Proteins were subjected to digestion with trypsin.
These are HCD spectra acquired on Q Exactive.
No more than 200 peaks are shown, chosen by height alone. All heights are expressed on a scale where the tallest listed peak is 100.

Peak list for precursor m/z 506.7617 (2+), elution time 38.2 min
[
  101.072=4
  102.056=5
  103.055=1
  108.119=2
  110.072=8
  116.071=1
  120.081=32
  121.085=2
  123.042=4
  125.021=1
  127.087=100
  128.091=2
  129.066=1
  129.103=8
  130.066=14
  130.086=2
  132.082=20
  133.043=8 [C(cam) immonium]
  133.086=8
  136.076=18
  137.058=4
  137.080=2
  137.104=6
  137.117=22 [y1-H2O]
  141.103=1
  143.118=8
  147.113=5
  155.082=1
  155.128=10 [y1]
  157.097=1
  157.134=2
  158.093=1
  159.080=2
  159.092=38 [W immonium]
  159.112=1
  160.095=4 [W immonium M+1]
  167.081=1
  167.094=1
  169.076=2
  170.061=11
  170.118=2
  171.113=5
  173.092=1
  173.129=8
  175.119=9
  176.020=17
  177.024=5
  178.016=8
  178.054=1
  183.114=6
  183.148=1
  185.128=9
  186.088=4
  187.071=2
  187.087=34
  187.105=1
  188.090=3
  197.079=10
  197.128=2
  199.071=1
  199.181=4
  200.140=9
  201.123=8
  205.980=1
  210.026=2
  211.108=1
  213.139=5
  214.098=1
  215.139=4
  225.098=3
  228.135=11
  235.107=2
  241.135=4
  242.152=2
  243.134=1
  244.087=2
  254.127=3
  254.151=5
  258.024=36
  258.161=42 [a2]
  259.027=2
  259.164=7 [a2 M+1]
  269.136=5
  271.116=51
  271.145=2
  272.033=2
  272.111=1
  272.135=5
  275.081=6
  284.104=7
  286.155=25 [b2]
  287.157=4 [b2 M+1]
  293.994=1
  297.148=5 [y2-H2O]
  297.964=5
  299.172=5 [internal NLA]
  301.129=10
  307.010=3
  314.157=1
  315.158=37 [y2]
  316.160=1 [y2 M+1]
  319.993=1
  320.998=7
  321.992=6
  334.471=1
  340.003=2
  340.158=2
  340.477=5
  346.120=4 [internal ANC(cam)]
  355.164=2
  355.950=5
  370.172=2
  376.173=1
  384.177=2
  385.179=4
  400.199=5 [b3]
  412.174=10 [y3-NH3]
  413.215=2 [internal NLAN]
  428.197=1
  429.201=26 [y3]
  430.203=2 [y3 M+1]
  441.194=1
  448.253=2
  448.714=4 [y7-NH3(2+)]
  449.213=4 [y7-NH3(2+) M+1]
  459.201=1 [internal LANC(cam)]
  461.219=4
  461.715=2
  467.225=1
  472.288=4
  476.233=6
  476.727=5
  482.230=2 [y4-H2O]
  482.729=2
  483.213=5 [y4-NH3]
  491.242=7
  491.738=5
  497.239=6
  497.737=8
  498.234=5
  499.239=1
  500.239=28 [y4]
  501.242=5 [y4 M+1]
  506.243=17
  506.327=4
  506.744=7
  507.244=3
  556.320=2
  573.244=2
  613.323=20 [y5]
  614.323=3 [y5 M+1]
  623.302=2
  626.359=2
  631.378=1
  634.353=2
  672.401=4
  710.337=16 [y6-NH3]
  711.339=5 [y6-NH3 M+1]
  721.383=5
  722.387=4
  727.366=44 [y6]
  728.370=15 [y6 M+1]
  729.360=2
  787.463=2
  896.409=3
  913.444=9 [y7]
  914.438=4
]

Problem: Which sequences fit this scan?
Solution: {"VWNLANC(cam)K(+8)": "99%"}

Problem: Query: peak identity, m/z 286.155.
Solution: m/z 286.155 is b2: the first 2 residues (VW), charge 1+.

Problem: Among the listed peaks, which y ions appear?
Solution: y1, y2, y3, y4, y5, y6 and y7.